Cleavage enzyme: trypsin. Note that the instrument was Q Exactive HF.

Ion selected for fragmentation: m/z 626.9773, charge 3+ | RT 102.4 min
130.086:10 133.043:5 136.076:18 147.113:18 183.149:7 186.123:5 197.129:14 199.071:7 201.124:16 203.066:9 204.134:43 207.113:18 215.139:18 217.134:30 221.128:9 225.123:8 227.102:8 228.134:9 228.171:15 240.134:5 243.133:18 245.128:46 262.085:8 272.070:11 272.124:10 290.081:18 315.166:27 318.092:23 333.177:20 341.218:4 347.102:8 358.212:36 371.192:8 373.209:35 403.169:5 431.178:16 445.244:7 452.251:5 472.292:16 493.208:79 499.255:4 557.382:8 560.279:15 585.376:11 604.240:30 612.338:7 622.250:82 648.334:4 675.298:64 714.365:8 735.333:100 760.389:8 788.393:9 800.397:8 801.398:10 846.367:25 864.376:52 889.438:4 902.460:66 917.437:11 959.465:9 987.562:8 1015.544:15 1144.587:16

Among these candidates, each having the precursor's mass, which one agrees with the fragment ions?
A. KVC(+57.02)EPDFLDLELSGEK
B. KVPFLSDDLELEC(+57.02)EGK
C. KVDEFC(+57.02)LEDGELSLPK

B = KVPFLSDDLELEC(+57.02)EGK.

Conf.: almost certain, 99%
Marked peaks: y_6 = 735.333 | y_5 = 622.250 | y_4 = 493.208 | b_8 = 902.460 | internal-PFLSDD = 675.298 | y_7 = 864.376 | internal-PF = 245.128 | y_2 = 204.134 | internal-PFL = 358.212 | y_5-H2O = 604.240 | internal-PF-CO = 217.134 | y_3-H2O = 315.166 | y_7-H2O = 846.367 | internal-SDD = 318.092 | y_3 = 333.177 | internal-EC(+57.02) = 290.081 | y_1 = 147.113 | internal-LE-CO = 215.139 | internal-LE = 243.133 | b_10 = 1144.587 | b_4 = 472.292 | internal-LSDD = 431.178 | internal-LS = 201.124 | b_9 = 1015.544 | b_2 = 228.171 | internal-VP = 197.129 | b_5 = 585.376 | internal-EC(+57.02)-H2O = 272.070 | y_1-NH3 = 130.086 | internal-SD = 203.066 | b_4-NH3++ = 228.134 | a_5 = 557.382 | internal-LE-H2O = 225.123 | internal-C(+57.02)EG = 347.102 | internal-EC(+57.02)-CO = 262.085 | internal-PFLS = 445.244 | y_2-H2O = 186.123 | imm. C(cam) = 133.043